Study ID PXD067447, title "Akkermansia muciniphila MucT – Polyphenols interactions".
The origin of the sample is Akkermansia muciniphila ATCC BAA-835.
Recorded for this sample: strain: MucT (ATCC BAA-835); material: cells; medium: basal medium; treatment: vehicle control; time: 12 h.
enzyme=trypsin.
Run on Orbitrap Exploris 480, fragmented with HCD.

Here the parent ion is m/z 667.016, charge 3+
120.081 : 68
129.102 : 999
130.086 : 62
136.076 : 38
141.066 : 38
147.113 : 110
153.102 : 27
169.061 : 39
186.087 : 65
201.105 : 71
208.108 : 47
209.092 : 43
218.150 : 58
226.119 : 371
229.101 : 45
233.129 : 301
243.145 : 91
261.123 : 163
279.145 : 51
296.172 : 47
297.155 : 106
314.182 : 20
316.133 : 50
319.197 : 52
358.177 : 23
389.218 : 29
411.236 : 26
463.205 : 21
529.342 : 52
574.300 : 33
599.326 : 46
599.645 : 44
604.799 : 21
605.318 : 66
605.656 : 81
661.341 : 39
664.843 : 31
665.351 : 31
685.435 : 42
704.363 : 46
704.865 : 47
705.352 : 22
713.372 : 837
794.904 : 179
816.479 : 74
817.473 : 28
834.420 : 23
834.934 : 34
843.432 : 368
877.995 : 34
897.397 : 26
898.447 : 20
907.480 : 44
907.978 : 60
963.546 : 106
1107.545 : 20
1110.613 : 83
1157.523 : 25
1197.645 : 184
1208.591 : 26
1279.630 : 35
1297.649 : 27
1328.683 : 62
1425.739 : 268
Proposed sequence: ANKPYPMSFFMRPITAK (high, 99%)
Modifications: none
Intensity explained: 84%
Backbone bonds with an ion: 13 of 16
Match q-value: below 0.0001
From protein: beta-galactosidase (Amuc_0824, B2UQC2)
Position in protein: 1087-1103
Protein's organism: Akkermansia muciniphila
Precursor neutral mass: 1998.026 Da
Explained peaks:
y1-H2O: 129.102
y12++: 713.372
y14++: 843.432
internal PY-CO: 233.129
y12: 1425.739
y10: 1197.645
y13++: 794.904
internal PY: 261.123
y1: 147.113
b3-NH3: 297.155
y8: 963.546
internal NK: 243.145
y9: 1110.613
y15+++ iso1: 605.656
y7: 816.479
internal PM-CO: 201.105
F immonium: 120.081
y15+++: 605.318
b2: 186.087
y11: 1328.683
y1-NH3: 130.086
y15++ iso1: 907.978
y2: 218.150
y3: 319.197
internal PMS: 316.133
y12-NH3++: 704.865
b3-H2O: 296.172
y12-H2O++: 704.363
y10++: 599.326
internal PM: 229.101
y15++: 907.480
y6: 685.435
prec-NH3+++: 661.341
b2-NH3: 169.061
Y immonium: 136.076
b5: 574.300
y11++ iso1: 665.351
y11++: 664.843
internal KPY: 389.218
b4: 411.236
internal PYP: 358.177
y14-H2O++: 834.420
internal PMSF: 463.205
b3: 314.182